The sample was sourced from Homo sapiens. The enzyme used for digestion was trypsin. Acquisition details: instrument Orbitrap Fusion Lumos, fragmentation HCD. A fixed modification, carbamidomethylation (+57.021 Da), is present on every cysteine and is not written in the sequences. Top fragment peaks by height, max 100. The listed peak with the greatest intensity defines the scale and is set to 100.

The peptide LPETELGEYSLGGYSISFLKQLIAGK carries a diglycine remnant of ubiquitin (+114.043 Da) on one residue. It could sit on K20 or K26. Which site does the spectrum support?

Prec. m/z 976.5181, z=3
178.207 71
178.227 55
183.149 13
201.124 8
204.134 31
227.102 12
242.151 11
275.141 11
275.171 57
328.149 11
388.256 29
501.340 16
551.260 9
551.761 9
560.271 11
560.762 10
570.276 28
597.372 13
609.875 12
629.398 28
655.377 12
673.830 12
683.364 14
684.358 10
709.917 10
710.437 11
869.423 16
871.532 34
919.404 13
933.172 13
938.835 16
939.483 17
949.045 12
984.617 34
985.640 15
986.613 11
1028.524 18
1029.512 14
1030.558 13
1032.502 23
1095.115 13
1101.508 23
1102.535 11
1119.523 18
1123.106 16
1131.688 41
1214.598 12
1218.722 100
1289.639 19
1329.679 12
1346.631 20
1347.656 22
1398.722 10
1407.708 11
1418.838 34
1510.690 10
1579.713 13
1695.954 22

K20 is the modified position, so the peptide reads LPETELGEYSLGGYSISFLK(+114.04)QLIAGK. y2 at 204.134, y3 at 275.171 and y4 at 388.256 will fit K20 but will not fit K26.

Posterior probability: 0.99
Identified fragments:
a2 183.149
internal-SL 201.124
y2 204.134
internal-PE 227.102
internal-QL 242.151
y3 275.171
internal-PET 328.149
y4 388.256
y5 501.340
b5 570.276
internal-LK(+114.04)QL 597.372
y10++ 609.875
y6 629.398
b6 683.364
y12++ 709.917
b8 869.423
y7 871.532
y8 984.617
b9 1032.502
b10-H2O 1101.508
b10 1119.523
y20++ 1123.106
y9 1131.688
b11-H2O 1214.598
y10 1218.722
b12 1289.639
b13 1346.631
y25-H2O++ 1398.722
y25++ 1407.708
y12 1418.838
y15 1695.954